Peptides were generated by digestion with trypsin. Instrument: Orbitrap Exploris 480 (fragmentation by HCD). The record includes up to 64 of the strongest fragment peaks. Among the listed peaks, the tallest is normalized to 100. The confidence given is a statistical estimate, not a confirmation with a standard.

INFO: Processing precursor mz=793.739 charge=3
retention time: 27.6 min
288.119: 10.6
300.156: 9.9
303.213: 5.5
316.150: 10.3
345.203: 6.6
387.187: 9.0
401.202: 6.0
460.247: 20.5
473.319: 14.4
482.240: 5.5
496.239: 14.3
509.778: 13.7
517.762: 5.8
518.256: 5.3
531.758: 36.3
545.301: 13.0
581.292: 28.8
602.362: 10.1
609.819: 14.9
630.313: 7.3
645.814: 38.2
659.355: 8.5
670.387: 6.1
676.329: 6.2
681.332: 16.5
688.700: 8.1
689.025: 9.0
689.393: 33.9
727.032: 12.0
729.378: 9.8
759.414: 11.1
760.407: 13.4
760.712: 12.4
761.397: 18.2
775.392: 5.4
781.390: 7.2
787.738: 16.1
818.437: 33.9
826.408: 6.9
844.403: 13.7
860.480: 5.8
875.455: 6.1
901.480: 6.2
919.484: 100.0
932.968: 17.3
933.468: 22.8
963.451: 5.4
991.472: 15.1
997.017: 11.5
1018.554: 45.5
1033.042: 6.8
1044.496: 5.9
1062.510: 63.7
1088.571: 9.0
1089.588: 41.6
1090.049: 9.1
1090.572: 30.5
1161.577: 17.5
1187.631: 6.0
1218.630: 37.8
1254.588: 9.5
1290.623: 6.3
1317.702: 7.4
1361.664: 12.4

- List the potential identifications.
  VTDAKDVDFAVEAVTESEGLKR [0.99]

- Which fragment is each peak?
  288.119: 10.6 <internal TDA>
300.156: 9.9 <internal AVE>
303.213: 5.5 <y2>
316.150: 10.3 <b3>
345.203: 6.6 <y6²⁺>
387.187: 9.0 <b4>
401.202: 6.0 <internal EAVT>
460.247: 20.5 <y8²⁺>
473.319: 14.4 <y4>
482.240: 5.5 <?>
496.239: 14.3 <b9²⁺>
509.778: 13.7 <y9²⁺>
517.762: 5.8 <?>
518.256: 5.3 <?>
531.758: 36.3 <b10²⁺>
545.301: 13.0 <y10²⁺>
581.292: 28.8 <b11²⁺>
602.362: 10.1 <y5>
609.819: 14.9 <y11²⁺>
630.313: 7.3 <b6>
645.814: 38.2 <b12²⁺>
659.355: 8.5 <y12²⁺>
670.387: 6.1 <?>
676.329: 6.2 <?>
681.332: 16.5 <b13²⁺>
688.700: 8.1 <?>
689.025: 9.0 <?>
689.393: 33.9 <y6>
727.032: 12.0 <y20³⁺>
729.378: 9.8 <b7>
759.414: 11.1 <?>
760.407: 13.4 <?>
760.712: 12.4 <y21³⁺>
761.397: 18.2 <?>
775.392: 5.4 <?>
781.390: 7.2 <b15²⁺>
787.738: 16.1 <prec-H2O³⁺>
818.437: 33.9 <y7>
826.408: 6.9 <?>
844.403: 13.7 <b8>
860.480: 5.8 <?>
875.455: 6.1 <y16²⁺>
901.480: 6.2 <y8-H2O>
919.484: 100.0 <y8>
932.968: 17.3 <y17²⁺>
933.468: 22.8 <y17²⁺ 13C>
963.451: 5.4 <?>
991.472: 15.1 <b9>
997.017: 11.5 <y18²⁺>
1018.554: 45.5 <y9>
1033.042: 6.8 <?>
1044.496: 5.9 <b10-H2O>
1062.510: 63.7 <b10>
1088.571: 9.0 <?>
1089.588: 41.6 <y10>
1090.049: 9.1 <y20²⁺>
1090.572: 30.5 <?>
1161.577: 17.5 <b11>
1187.631: 6.0 <?>
1218.630: 37.8 <y11>
1254.588: 9.5 <?>
1290.623: 6.3 <b12>
1317.702: 7.4 <y12>
1361.664: 12.4 <b13>